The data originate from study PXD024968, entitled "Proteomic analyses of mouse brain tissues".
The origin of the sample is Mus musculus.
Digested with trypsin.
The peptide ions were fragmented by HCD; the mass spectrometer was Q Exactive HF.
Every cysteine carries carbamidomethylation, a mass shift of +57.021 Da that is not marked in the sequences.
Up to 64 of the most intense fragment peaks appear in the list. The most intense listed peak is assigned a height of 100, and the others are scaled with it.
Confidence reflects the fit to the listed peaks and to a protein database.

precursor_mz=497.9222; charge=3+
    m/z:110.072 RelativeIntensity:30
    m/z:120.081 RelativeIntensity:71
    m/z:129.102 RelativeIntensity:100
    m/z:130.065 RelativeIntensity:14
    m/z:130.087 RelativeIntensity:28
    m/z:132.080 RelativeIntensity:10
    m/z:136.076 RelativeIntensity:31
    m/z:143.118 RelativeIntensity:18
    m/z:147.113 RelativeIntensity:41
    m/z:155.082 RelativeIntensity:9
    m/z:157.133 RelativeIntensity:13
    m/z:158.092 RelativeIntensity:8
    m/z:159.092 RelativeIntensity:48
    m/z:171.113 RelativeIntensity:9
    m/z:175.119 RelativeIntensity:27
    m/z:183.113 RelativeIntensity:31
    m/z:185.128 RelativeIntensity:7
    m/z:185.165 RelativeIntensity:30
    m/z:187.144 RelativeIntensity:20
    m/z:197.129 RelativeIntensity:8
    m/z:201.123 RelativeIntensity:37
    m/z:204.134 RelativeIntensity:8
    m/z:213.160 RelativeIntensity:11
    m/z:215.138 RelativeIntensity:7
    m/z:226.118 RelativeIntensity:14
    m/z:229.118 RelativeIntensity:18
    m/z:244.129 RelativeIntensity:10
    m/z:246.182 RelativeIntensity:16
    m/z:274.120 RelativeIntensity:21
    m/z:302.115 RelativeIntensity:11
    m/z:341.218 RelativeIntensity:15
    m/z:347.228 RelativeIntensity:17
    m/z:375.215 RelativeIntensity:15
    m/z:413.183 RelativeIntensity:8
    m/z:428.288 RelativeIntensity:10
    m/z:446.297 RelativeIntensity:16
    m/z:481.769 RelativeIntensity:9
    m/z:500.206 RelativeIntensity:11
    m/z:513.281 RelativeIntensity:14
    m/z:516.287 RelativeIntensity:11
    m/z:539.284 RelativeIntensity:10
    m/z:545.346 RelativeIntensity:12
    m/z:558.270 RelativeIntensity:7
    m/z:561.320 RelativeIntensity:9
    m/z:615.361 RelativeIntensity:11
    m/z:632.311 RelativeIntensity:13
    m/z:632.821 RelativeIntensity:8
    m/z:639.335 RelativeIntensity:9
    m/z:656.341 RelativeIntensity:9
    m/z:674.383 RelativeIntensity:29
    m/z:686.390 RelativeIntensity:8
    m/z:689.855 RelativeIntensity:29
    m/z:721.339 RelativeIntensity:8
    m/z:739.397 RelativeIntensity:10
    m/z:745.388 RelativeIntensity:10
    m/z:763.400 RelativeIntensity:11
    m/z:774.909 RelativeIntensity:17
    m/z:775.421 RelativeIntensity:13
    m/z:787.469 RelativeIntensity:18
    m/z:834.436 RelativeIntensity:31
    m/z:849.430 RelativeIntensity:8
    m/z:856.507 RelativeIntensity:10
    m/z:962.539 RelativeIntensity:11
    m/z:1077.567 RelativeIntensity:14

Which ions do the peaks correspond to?
129.102: y1-H2O
159.092: imm W
147.113: y1
201.123: a2
834.436: y7
130.087: y1-NH3
229.118: b2
347.228: y3
246.182: y2
446.297: y4
1077.567: y9
962.539: y8
763.400: y6
428.288: y4-H2O
745.388: y6-H2O
539.284: y9^2
561.320: y5
481.769: y8^2
215.138: y4-NH3^2

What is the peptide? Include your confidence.
LDWDKAW[+15.9949]DVTVK (prob. 0.90)

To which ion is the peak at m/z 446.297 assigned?
The peak at m/z 446.297 is y4: the last 4 residues (VTVK), charge 1+.

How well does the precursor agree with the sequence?
The m/z calculates to 497.9208, so the error is +2.8 ppm.

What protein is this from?
Glycogen phosphorylase, muscle form (Pygm, Q9WUB3), residues 360 to 371.